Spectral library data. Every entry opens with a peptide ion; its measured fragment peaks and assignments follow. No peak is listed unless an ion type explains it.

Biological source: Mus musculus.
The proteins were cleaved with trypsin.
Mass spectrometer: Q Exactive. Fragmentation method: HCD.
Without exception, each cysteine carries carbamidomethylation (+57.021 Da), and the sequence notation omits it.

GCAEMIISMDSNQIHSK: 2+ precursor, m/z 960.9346
<pre>
(201.087 | 11) (int(AE))
(218.060 | 23) (b2)
(289.097 | 30) (b3)
(332.128 | 11) (int(AEM))
(361.117 | 12) (int(CAE))
(371.204 | 25) (y3)
(418.140 | 19) (b4)
(549.180 | 34) (b5)
(662.267 | 33) (b6)
(813.422 | 15) (y7)
(928.452 | 27) (y8)
(1059.491 | 25) (y9)
(1146.520 | 100) (y10)
(1242.594 | 15) (y11-17)
(1259.610 | 82) (y11)
(1372.692 | 36) (y12)
</pre>
Assignment confidence: 0.99